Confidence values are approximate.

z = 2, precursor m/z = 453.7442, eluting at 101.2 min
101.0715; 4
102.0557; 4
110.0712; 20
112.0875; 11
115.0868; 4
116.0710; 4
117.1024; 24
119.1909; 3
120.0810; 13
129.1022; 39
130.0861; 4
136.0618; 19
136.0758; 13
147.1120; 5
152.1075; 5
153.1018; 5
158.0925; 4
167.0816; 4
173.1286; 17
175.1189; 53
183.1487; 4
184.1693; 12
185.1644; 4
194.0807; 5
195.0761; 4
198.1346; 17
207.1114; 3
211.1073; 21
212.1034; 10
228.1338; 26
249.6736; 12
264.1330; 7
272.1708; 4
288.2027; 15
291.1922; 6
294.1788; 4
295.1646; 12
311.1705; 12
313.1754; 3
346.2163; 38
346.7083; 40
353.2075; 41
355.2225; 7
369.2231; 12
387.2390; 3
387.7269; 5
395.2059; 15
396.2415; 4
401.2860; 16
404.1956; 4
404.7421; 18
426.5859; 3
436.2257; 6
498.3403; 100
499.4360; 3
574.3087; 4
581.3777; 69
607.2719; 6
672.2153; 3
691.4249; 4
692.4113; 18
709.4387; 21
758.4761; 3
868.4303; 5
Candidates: {"VQT[Phospho]PLLR": "99%"}
Mods: phosphorylation on T3; Mass error: +0.3 ppm; Share of listed intensity explained: 44%; Backbone bonds with an ion: 5 of 6; Protein: Septin-9 (SEPTIN9, Q9UHD8); Observed mass: 905.474 Da; Order taken from the database: V1-Q2
Annotation:
y4 498.34
y5-H3PO4 581.38
y1 175.12
b2 228.13
b2-NH3 211.11
y6-H3PO4 709.44
y3 401.29
y6-H2O^2 395.21
y2 288.20
y4^2 249.67
b3-H3PO4 311.17
imm R-NH3 112.09
y6-H3PO4^2 355.22
y5-H3PO4^2 291.19
imm Q 101.07
y1-NH3 158.09

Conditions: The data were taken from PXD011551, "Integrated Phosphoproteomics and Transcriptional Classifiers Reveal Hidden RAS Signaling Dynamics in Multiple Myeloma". Biological source: Homo sapiens. The sample: health: multiple myeloma; strain: AMO-1; extract: phosphopeptide enrichment (Fe3+-IMAC). The peptides come from proteins digested with trypsin. Instrument = Q Exactive Plus; fragmentation = HCD.